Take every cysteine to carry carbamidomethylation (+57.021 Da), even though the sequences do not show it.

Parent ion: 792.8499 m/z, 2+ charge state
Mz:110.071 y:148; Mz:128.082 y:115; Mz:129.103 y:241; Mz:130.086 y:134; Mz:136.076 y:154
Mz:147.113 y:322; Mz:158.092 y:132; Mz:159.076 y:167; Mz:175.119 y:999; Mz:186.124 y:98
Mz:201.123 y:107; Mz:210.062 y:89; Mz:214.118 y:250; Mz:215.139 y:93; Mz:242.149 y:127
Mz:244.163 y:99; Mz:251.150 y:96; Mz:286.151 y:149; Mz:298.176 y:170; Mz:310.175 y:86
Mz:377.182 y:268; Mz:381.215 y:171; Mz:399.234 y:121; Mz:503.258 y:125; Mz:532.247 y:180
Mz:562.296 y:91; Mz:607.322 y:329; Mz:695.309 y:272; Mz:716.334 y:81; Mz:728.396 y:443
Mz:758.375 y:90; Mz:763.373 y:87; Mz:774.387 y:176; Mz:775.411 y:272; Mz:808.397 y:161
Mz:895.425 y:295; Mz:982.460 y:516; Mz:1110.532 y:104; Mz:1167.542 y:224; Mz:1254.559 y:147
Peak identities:
175.119 → y_1
532.247 → y_4
695.309 → y_5
808.397 → y_6
895.425 → y_7
982.460 → y_8
1110.532 → y_9
1167.542 → y_10
1254.559 → y_11
159.076 → b_2
158.092 → y_1-17
286.151 → y_2-18
201.123 → internal SL
136.076 → immonium Y
Proposed peptide: GTGDSGQSSLYNNER
Posterior probability: 99%
PTMs: none
Formula: C62H97N21O28
Monoisotopic mass: 1583.6812 Da
Mass error: +2.6 ppm
Explained intensity: 46%
Backbone bonds with an ion: 10 of 14
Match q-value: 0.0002
From protein: Corrinoid adenosyltransferase MMAB (mmab-1, Q18218)
Residues: 15-29
Organism: Caenorhabditis elegans

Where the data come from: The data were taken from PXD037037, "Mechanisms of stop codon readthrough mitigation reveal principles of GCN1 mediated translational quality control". Species listed for the study: Caenorhabditis elegans and Homo sapiens. Enzyme used for proteolysis: trypsin. Fragmentation was carried out by HCD, with Q Exactive HF as the instrument.